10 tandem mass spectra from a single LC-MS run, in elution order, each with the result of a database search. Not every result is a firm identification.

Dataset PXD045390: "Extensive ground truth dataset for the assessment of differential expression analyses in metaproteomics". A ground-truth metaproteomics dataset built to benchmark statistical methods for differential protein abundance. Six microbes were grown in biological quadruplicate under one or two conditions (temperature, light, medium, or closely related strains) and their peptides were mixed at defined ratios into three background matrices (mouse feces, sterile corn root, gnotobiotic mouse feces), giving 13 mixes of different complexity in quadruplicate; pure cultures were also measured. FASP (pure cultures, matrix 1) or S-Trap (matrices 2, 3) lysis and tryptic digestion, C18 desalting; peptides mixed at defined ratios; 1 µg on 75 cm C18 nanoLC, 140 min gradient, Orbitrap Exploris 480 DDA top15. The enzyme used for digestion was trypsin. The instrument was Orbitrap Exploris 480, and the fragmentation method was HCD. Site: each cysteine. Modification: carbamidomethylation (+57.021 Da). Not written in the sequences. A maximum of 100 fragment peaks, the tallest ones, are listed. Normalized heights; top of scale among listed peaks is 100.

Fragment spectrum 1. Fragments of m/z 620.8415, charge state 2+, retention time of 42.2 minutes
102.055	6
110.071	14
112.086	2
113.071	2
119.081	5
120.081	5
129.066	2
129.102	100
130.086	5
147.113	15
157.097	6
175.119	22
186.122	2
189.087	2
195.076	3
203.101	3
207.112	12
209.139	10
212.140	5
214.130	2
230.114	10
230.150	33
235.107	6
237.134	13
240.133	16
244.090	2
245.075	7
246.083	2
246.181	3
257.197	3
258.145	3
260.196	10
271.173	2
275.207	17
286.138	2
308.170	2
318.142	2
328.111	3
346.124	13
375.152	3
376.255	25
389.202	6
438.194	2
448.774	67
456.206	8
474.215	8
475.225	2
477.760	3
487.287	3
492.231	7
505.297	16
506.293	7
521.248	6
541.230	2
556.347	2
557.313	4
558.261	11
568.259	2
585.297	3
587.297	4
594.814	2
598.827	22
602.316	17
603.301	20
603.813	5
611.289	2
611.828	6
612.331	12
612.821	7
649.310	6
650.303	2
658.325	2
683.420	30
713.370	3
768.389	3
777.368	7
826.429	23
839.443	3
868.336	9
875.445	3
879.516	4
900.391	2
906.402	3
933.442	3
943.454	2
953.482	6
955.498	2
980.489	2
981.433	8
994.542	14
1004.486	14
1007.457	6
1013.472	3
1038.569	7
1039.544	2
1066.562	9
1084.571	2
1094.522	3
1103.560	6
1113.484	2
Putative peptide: TQDGRPIANLR - 0.65 / TQDGRPIANIR - 0.30
Leucine and isoleucine cannot be told apart here.
Assigned peaks for the first candidate: 112.086 = imm R-NH3 | 175.119 = y1+ | 230.114 = b2+ | 271.173 = y2-NH3+ | 328.111 = b3-NH3+ | 448.774 = y8++ | 506.293 = y9++ | 541.230 = b5-NH3+ | 558.261 = b5+ | 611.828 = precursor-H2O++ | 612.331 = precursor-NH3++ | 683.420 = y6+ | 839.443 = b8+ | 879.516 = y8-NH3+ | 953.482 = b9+ | 994.542 = y9-NH3+ | 1038.569 = a10+ | 1066.562 = b10+
Apparently also in the isolation window: HVEDNSGEILK (2+), giving 147.113 = y1+ | 237.134 = b2+ | 260.196 = y2+ | 875.445 = y8+ | 981.433 = b9+ | 1004.486 = y9+ | 1103.560 = y10+

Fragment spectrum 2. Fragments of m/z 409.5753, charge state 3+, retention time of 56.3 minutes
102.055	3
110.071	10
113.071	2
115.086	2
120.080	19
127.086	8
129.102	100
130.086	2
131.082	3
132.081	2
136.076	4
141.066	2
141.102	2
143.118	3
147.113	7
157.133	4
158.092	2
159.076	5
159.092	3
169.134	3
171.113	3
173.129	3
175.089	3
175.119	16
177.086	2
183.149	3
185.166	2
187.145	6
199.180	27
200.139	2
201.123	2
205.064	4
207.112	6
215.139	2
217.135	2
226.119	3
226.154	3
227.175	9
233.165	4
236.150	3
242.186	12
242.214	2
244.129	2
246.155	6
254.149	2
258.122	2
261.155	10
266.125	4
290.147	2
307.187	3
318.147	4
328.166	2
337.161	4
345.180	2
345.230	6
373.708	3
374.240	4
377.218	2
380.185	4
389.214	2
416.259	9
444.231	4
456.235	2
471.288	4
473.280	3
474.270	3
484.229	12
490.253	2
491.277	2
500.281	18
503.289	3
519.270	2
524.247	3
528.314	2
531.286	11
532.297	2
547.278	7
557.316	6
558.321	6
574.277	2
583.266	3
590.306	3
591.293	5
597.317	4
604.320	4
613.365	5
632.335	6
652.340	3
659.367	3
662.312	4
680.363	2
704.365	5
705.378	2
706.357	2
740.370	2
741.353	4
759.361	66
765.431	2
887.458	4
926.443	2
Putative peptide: ILLKPDGTVDR - 0.99
Modifications: none
Calculated mass: 1225.7030 Da
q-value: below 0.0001
Assigned peaks: 158.092 = y1-NH3+ | 175.119 = y1+ | 199.180 = a2+ | 227.175 = b2+ | 290.147 = y2+ | 380.185 = y7++ | 389.214 = y3+ | 444.231 = y8++ | 547.278 = y5+ | 557.316 = y10++ | 662.312 = y6+ | 741.353 = y7-H2O+ | 759.361 = y7+ | 887.458 = y8+
Apparently also in the isolation window: HQAFLTDAVAR (3+), giving 246.155 = y2+ | 266.125 = b2+ | 337.161 = b3+ | 416.259 = y4+ | 484.229 = b4+ | 531.286 = y5+ | 597.317 = b5+ | 632.335 = y6+

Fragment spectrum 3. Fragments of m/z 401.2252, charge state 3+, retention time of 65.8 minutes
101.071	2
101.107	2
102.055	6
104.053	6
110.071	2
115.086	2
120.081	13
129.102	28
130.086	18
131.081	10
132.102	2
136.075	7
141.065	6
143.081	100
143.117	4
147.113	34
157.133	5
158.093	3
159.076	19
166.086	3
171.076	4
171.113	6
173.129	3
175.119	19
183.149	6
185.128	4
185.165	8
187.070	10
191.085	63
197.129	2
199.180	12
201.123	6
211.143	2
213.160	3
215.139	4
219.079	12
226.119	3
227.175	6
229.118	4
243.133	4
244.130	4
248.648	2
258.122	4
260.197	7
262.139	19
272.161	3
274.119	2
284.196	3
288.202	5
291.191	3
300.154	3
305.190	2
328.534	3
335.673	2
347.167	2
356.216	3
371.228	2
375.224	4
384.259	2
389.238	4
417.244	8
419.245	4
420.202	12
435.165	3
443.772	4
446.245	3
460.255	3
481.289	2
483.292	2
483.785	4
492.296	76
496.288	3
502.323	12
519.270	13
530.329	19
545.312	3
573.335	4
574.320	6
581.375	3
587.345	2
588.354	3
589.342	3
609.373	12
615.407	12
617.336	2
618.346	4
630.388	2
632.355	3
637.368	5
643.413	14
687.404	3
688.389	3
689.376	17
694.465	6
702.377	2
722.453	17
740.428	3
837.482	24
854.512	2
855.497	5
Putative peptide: SMPLREIIDK - 0.99
Modifications: none
Calculated mass: 1200.6536 Da
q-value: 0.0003
Assigned peaks: 101.107 = imm K | 102.055 = imm E | 104.053 = imm M | 129.102 = y1-H2O+ | 130.086 = y1-NH3+ | 147.113 = y1+ | 191.085 = a2+ | 219.079 = b2+ | 244.130 = y2-H2O+ | 262.139 = y2+ | 328.534 = y8+++ | 356.216 = internal EII | 375.224 = y3+ | 443.772 = y7++ | 483.292 = y8-H2O++ | 483.785 = y8-NH3++ | 492.296 = y8++ | 496.288 = internal PLRE | 519.270 = b9-H2O++ | 609.373 = internal PLREI | 722.453 = internal PLREII

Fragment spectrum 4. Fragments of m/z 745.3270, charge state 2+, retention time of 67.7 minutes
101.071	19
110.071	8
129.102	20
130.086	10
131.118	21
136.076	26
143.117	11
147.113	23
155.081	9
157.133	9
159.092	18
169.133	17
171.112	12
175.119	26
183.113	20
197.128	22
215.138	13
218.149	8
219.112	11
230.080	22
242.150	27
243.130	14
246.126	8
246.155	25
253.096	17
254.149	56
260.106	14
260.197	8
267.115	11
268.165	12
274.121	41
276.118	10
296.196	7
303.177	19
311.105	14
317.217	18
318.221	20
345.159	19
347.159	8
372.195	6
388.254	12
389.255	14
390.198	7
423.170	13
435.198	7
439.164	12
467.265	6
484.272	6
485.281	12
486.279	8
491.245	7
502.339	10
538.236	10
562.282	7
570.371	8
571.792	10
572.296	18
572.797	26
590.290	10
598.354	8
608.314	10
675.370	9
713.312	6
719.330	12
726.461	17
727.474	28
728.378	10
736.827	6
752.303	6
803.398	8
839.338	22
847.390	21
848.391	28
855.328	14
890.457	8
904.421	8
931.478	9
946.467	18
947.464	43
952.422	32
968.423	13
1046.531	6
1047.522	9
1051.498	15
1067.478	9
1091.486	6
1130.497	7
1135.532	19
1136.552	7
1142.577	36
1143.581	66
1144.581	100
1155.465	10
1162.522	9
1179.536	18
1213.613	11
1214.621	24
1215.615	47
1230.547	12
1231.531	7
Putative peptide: YM[Oxidation]QVLSDAMCQK - 0.90
Modifications: oxidation on M2
Calculated mass: 1488.6411 Da
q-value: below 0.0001
Assigned peaks: 101.071 = imm Q | 129.102 = y1-H2O+ | 130.086 = y1-NH3+ | 136.076 = imm Y | 147.113 = y1+ | 311.105 = b2+ | 435.198 = y3+ | 439.164 = b3+ | 538.236 = b4+ | 590.290 = y10++ | 736.827 = precursor-NH3++ | 752.303 = y6+ | 839.338 = y7+ | 952.422 = y8+ | 1051.498 = y9+ | 1162.522 = y10-NH3+ | 1179.536 = y10+
Apparently also in the isolation window: LCAPVVQEATDGAR (2+), giving 175.119 = y1+ | 246.155 = y2+ | 274.121 = b2+ | 303.177 = y3+ | 345.159 = b3+ | 719.330 = y7+ | 847.390 = y8+ | 1142.577 = y11+ | 1213.613 = y12+

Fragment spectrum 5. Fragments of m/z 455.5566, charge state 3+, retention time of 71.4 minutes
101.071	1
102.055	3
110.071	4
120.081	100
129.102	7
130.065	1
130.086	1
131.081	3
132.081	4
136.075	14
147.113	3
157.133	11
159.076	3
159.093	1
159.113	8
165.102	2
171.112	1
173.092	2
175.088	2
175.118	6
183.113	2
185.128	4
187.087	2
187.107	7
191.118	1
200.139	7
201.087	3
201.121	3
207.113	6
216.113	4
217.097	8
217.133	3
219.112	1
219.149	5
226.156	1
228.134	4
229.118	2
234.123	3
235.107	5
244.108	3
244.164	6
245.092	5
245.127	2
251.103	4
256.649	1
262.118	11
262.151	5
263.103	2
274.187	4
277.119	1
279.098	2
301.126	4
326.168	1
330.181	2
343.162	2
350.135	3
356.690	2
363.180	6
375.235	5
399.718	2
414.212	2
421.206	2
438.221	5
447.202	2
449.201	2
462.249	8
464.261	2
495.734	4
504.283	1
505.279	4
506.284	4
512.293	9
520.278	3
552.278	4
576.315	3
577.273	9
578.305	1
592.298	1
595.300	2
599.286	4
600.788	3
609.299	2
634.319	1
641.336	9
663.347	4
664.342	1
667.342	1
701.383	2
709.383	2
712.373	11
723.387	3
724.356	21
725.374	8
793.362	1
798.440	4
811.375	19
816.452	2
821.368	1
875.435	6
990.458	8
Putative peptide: FNLDYAEHISR - 0.99
Modifications: none
Calculated mass: 1363.6521 Da
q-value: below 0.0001
Assigned peaks: 102.055 = imm E | 110.071 = imm H | 120.081 = imm F | 136.075 = imm Y | 173.092 = internal AE-CO | 175.118 = y1+ | 183.113 = internal IS-H2O | 200.139 = internal NL-CO | 201.087 = internal AE | 201.121 = internal IS | 207.113 = internal YA-CO | 228.134 = internal NL | 229.118 = internal LD | 234.123 = a2+ | 235.107 = internal YA | 244.108 = b2-H2O+ | 245.092 = b2-NH3+ | 245.127 = y2-NH3+ | 251.103 = internal DY-CO | 256.649 = y4++ | 262.118 = b2+ | 262.151 = y2+ | 279.098 = internal DY | 343.162 = internal NLD | 350.135 = internal DYA | 356.690 = y6++ | 375.235 = y3+ | 438.221 = y7++ | 495.734 = y8++ | 512.293 = y4+ | 552.278 = y9++ | 600.788 = y10-NH3++ | 609.299 = y10++ | 641.336 = y5+ | 712.373 = y6+ | 875.435 = y7+ | 990.458 = y8+
Apparently also in the isolation window: VSFDVGMR (2+), giving 187.107 = b2+ | 363.180 = y3+ | 449.201 = b4+ | 462.249 = y4+ | 577.273 = y5+ | 811.375 = y7+

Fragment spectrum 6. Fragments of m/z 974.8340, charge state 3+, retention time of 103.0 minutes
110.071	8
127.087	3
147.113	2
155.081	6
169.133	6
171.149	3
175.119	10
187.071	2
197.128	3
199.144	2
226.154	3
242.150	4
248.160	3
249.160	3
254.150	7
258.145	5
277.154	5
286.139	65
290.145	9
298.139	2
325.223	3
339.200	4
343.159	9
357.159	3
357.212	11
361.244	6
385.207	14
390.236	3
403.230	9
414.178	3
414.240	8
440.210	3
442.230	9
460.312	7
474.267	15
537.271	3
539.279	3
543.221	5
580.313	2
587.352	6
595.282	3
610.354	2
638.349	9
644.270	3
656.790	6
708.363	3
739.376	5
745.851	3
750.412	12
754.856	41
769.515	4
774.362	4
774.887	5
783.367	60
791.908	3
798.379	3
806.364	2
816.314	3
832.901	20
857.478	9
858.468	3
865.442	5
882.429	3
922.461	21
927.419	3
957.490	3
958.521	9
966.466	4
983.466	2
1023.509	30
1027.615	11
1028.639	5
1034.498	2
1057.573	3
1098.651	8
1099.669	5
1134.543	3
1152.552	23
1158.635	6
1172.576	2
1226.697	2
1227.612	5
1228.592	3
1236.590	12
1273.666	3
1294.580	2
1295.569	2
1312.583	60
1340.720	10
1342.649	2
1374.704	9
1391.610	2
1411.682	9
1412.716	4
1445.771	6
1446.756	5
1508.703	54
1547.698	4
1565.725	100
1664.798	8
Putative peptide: LQTDHIDLYQIHATDTVTPIEETLR - 0.90
Modifications: none
Calculated mass: 2921.4771 Da
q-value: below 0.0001
Assigned peaks: 110.071 = imm H | 175.119 = y1+ | 242.150 = b2+ | 440.210 = b4-H2O+ | 595.282 = b5+ | 708.363 = b6+ | 739.376 = b12++ | 774.887 = b13++ | 791.908 = y14++ | 806.364 = b7-NH3+ | 857.478 = y7+ | 958.521 = y8+ | 1057.573 = y9+ | 1158.635 = y10+ | 1227.612 = b10+ | 1273.666 = y11+ | 1374.704 = y12+
Apparently also in the isolation window: ADVVGPVCETGDYLALDR (2+), giving 187.071 = b2+ | 286.139 = b3+ | 290.145 = y2+ | 385.207 = b4+ | 403.230 = y3+ | 442.230 = b5+ | 474.267 = y4+ | 539.279 = b6+ | 587.352 = y5+ | 638.349 = b7+ | 750.412 = y6+ | 798.379 = b8+ | 865.442 = y7+ | 922.461 = y8+ | 927.419 = b9+ | 1023.509 = y9+ | 1152.552 = y10+ | 1312.583 = y11+ | 1508.703 = y13+ | 1547.698 = b15+ | 1565.725 = y14+ | 1664.798 = y15+

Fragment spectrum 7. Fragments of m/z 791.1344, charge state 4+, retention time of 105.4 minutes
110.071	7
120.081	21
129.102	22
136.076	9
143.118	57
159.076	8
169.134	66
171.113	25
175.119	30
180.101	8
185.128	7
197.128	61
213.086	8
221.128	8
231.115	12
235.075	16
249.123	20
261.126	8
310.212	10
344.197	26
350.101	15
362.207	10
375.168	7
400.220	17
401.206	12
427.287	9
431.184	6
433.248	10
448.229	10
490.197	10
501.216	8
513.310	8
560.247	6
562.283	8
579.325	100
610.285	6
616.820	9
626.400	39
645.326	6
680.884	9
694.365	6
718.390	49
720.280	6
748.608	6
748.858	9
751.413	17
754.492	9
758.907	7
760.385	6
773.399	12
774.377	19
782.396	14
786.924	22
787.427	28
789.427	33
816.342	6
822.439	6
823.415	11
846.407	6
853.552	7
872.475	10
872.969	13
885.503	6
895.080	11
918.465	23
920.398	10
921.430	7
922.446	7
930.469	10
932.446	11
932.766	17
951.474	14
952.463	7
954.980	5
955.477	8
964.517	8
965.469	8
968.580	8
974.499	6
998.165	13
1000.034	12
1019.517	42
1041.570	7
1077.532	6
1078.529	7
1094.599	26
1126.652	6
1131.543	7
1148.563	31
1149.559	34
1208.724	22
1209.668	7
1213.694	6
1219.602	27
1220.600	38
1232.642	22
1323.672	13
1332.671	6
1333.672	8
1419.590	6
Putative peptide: AVPVICFCSHMDTAPDFSGTDVKPQIIR - 0.99
Modifications: only the fixed ones
Calculated mass: 3160.5144 Da
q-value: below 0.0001
Assigned peaks: 110.071 = imm H | 120.081 = imm F | 143.118 = a2+ | 171.113 = b2+ | 175.119 = y1+ | 310.212 = internal PVI | 427.287 = y7++ | 626.400 = y5+ | 680.884 = y12++ | 748.608 = y26++++ | 748.858 = y26++++ M+1 | 754.492 = y6+ | 786.924 = y14++ | 787.427 = b7+ | 822.439 = y15++ | 853.552 = y7+ | 872.969 = y16++ | 930.469 = y17++ | 932.446 = y24+++ | 965.469 = y25+++ | 968.580 = y8+ | 1126.652 = y10+ | 1213.694 = y11+
Apparently also in the isolation window: FTIAETEAPAFLDR (2+), giving 249.123 = b2+ | 362.207 = b3+ | 433.248 = b4+ | 718.390 = y6+ | 789.427 = y7+ | 918.465 = y8+ | 1019.517 = y9+ | 1148.563 = y10+ | 1219.602 = y11+

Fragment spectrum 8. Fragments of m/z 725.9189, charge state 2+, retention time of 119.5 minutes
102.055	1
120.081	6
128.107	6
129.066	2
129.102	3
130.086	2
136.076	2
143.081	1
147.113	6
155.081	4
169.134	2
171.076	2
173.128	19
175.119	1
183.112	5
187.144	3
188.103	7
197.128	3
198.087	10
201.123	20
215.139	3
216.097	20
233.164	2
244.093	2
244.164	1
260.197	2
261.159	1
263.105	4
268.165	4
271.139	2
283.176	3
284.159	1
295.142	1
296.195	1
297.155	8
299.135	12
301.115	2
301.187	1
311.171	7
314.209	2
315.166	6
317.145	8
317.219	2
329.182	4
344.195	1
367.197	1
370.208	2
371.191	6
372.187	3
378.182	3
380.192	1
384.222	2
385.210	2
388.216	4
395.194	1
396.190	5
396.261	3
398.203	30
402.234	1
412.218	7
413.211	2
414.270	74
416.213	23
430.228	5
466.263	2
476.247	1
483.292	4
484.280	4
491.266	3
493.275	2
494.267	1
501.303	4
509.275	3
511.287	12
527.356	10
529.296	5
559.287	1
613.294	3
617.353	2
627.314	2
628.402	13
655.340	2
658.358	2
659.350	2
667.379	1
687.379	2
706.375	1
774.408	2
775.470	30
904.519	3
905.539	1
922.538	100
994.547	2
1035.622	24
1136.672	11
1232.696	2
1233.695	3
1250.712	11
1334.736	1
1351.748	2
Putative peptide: VTNTIFFTLPGLK - 0.99
Modifications: none
Calculated mass: 1449.8232 Da
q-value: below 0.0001
Assigned peaks: 120.081 = imm F | 129.102 = y1-H2O+ | 130.086 = y1-NH3+ | 147.113 = y1+ | 155.081 = internal PG | 173.128 = a2+ | 183.112 = b2-H2O+ | 187.144 = internal TI-CO | 188.103 = internal TN-CO | 197.128 = internal TI-H2O | 198.087 = internal TN-H2O | 201.123 = b2+ | 215.139 = internal TI | 216.097 = internal TN | 233.164 = internal IF-CO | 260.197 = y2+ | 261.159 = internal IF | 268.165 = internal LPG | 295.142 = internal FF | 297.155 = b3-H2O+ | 299.135 = internal TNT-H2O | 311.171 = internal NTI-H2O | 315.166 = b3+ | 317.145 = internal TNT | 317.219 = y3+ | 329.182 = internal NTI | 378.182 = internal FFT-H2O | 388.216 = a4+ | 396.190 = internal FFT | 396.261 = y4-H2O+ | 398.203 = b4-H2O+ | 414.270 = y4+ | 416.213 = b4+ | 430.228 = internal TNTI | 476.247 = internal NTIF | 501.303 = a5+ | 509.275 = internal TIFF | 511.287 = b5-H2O+ | 527.356 = y5+ | 529.296 = b5+ | 628.402 = y6+ | 658.358 = b6-H2O+ | 667.379 = y12-H2O++ | 775.470 = y7+ | 922.538 = y8+ | 1035.622 = y9+ | 1136.672 = y10+ | 1232.696 = y11-H2O+ | 1233.695 = y11-NH3+ | 1250.712 = y11+ | 1334.736 = y12-NH3+

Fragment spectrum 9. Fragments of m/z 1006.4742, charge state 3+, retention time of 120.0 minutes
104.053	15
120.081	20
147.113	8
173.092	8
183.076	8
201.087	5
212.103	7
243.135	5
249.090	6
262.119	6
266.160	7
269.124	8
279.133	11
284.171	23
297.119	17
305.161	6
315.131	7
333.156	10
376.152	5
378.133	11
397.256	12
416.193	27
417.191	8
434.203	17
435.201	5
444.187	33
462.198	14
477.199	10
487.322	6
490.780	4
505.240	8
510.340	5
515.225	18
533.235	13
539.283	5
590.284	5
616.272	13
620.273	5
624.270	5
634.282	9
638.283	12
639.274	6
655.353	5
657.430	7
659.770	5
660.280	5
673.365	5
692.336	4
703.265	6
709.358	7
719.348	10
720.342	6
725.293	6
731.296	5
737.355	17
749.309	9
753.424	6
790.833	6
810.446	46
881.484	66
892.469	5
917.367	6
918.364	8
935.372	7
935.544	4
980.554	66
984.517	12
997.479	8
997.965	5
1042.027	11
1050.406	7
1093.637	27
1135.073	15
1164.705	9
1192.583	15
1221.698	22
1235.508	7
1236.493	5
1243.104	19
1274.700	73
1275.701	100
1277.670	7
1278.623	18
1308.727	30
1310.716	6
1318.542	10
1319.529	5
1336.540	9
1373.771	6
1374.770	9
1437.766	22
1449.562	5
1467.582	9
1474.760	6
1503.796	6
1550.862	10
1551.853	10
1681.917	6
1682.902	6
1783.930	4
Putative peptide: EAGGFATDWDGGATMLESGAIVAGNEIIHK - 0.90
Modifications: none
Calculated mass: 3016.4237 Da
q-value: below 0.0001
Assigned peaks: 104.053 = imm M | 120.081 = imm F | 147.113 = y1+ | 173.092 = a2+ | 183.076 = b2-H2O+ | 201.087 = b2+ | 243.135 = internal LE | 262.119 = internal GGF | 266.160 = y2-H2O+ | 284.171 = y2+ | 297.119 = b4-H2O+ | 315.131 = b4+ | 333.156 = internal AGGF | 397.256 = y3+ | 434.203 = a5+ | 444.187 = b5-H2O+ | 462.198 = b5+ | 490.780 = y9++ | 505.240 = a6+ | 510.340 = y4+ | 515.225 = b6-H2O+ | 533.235 = b6+ | 616.272 = b7-H2O+ | 634.282 = b7+ | 731.296 = b8-H2O+ | 749.309 = b8+ | 753.424 = y6+ | 810.446 = y7+ | 881.484 = y8+ | 980.554 = y9+ | 984.517 = y20++ | 1042.027 = y21++ | 1050.406 = b10+ | 1093.637 = y10+ | 1135.073 = y22++ | 1192.583 = y23++ | 1221.698 = y12+ | 1235.508 = b13+ | 1243.104 = y24++ | 1278.623 = y25++ | 1308.727 = y13+ | 1318.542 = b14-H2O+ | 1336.540 = b14+ | 1437.766 = y14+ | 1449.562 = b15-H2O+ | 1467.582 = b15+ | 1550.862 = y15+ | 1551.853 = y15+ M+1
Apparently also in the isolation window: LFTM[Oxidation]EVPEIYDGIIQVK (2+), giving 487.322 = y4+ | 638.283 = b5+ | 657.430 = y6+ | 737.355 = b6+ | 1274.700 = y11+ | 1373.771 = y12+

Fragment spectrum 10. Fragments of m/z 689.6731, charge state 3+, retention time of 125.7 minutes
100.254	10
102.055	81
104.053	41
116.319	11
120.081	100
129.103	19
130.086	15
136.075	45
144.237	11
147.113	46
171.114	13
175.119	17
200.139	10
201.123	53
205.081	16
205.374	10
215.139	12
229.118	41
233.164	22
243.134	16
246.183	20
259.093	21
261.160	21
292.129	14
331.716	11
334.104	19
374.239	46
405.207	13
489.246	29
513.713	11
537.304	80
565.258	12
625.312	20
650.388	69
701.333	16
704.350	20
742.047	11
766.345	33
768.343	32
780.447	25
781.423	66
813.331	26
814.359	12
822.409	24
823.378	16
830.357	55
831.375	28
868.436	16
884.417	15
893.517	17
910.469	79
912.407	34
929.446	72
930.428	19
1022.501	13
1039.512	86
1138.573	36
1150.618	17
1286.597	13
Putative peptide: FLNNPDEVVEEMLYGAVK - 0.99
Modifications: none
Calculated mass: 2066.0030 Da
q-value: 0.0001
Assigned peaks: 102.055 = imm E | 104.053 = imm M | 120.081 = imm F | 129.103 = y1-H2O+ | 130.086 = y1-NH3+ | 136.075 = imm Y | 147.113 = y1+ | 171.114 = internal AV | 201.123 = internal EV-CO | 229.118 = internal EV | 233.164 = a2+ | 246.183 = y2+ | 259.093 = internal EE | 261.160 = b2+ | 292.129 = internal YGA | 374.239 = y4+ | 489.246 = b4+ | 537.304 = y5+ | 650.388 = y6+ | 701.333 = b6+ | 781.423 = y7+ | 813.331 = b7-NH3+ | 830.357 = b7+ | 910.469 = y8+ | 912.407 = b8-NH3+ | 929.446 = b8+ | 1022.501 = y9-NH3+ | 1039.512 = y9+ | 1138.573 = y10+ | 1286.597 = b11+